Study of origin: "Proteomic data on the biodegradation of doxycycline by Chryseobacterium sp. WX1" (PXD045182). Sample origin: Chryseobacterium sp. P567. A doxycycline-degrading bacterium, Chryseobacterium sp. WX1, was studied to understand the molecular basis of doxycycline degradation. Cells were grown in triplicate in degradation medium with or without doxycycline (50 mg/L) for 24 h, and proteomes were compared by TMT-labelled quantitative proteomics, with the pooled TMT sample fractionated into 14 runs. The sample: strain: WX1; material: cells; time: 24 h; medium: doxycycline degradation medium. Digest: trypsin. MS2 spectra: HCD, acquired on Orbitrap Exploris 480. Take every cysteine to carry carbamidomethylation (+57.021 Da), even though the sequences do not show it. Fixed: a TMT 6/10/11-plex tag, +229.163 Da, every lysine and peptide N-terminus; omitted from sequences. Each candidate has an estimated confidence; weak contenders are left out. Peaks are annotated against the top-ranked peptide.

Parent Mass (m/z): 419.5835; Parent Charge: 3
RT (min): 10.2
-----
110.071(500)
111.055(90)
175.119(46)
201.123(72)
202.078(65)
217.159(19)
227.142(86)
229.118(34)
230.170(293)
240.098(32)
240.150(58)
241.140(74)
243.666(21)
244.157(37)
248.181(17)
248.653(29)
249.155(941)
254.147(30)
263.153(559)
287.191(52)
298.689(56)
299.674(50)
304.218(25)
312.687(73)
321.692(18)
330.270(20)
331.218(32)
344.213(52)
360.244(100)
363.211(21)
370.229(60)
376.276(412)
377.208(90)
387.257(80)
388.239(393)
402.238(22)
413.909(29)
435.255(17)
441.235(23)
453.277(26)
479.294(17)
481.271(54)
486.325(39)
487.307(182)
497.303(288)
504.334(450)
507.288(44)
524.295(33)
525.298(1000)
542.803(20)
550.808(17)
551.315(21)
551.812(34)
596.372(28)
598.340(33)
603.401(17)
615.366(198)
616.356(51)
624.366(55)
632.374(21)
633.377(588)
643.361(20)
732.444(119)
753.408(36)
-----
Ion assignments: y1 +K (376.276), y2 +Q (504.334), y3 +E (633.377), y4 +V (732.444), y5++ +H (435.255), b1 +G (287.191), b2 +T (388.239), b3 +H (525.298), b3++ (263.153), b4 +V (624.366), b4++ (312.687), b5 +E (753.408), b5++ (377.208), b6++ +Q (441.235), y2-H2O (486.325), y2-NH3 (487.307), y2-NH3++ (244.157), y3-H2O (615.366), y3-NH3 (616.356), b2-H2O (370.229), b3-H2O (507.288), b3-H2O++ (254.147), a2 (360.244), a3 (497.303), a4 (596.372), prec-NH3+++ (413.909), internal-VE-CO (201.123), internal-VE (229.118), H immonium (110.071), tag ion (230.170)
Possible sequences:
#1 GTHVEQK	confident
Modifications: only the fixed ones
Molecular formula: C49[13C]8H95N13[15N]2O16
Theoretical neutral mass: 1255.7290 Da
Error: -0.3 ppm
Bonds covered: 6 of 6
Observed mass: 1255.729 Da
Stretches of unproven order: none